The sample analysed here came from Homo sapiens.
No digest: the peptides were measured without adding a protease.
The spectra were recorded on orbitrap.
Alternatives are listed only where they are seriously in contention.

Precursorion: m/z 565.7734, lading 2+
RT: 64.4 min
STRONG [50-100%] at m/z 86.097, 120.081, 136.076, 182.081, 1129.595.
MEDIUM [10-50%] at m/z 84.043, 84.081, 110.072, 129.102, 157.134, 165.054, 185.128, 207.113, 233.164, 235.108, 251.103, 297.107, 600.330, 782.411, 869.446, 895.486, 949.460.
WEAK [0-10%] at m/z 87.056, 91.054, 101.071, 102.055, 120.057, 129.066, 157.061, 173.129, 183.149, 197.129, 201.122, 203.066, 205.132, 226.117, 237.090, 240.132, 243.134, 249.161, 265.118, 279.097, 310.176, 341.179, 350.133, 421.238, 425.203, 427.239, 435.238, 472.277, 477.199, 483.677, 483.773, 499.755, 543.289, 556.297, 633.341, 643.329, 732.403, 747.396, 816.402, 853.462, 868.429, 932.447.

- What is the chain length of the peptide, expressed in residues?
  9 amino acid residues.

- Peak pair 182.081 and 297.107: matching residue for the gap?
  It works out to 115.026, which fits aspartate (D) (residue mass 115.027).

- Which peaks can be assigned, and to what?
  y1 (182.081) | y2 (297.107) | b4 (472.277) | b5 (600.330) | b6 (747.396) | b8 (949.460) | y2-H2O (279.097) | b3-H2O (341.179) | b8-NH3 (932.447) | internal SD (203.066) | internal FS-CO (207.113) | internal FS (235.108) | internal EL (243.134) | internal FSD (350.133) | imm. E-H2O (84.043) | imm. K-NH3 (84.081) | imm. L/I (86.097) | imm. Q (101.071) | imm. E (102.055) | imm. F (120.081) | imm. Y (136.076)

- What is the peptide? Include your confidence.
  - KTELQFSDY 99%

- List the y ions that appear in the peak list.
  y1 and y2.

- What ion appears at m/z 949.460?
  The signal at m/z 949.460 corresponds to b8, namely the first 8 residues (KTELQFSD), charge 1+.

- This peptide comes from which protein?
  N-alpha-acetyltransferase 25, NatB auxiliary subunit (NAA25, Q14CX7), residues 458 to 466.

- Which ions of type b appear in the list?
  b4, b5, b6 and b8.